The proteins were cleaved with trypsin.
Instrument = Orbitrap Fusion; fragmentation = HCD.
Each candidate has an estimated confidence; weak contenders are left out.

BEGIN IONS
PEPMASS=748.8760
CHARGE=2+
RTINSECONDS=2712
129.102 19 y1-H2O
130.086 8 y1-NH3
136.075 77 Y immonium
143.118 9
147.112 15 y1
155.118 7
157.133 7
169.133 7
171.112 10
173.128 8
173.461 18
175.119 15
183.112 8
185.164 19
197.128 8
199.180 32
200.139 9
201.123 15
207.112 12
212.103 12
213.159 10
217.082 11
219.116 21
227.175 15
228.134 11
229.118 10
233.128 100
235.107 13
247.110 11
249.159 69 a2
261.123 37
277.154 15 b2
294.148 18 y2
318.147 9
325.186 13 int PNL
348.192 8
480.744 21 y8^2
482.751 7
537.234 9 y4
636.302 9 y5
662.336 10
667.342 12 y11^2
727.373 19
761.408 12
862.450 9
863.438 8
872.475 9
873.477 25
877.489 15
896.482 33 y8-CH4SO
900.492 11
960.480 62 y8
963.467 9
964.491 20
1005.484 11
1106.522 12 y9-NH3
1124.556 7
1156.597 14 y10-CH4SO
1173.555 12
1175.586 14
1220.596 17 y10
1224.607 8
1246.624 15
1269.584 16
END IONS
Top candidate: YIPYPNLVQDM(ox)K
Confidence: near certain, 99%
Alternatives: none
Mods: oxidation on M11 | Chemical formula: C69H105N15O20S | Intensity explained: 38% | Bonds covered: 7 of 11 | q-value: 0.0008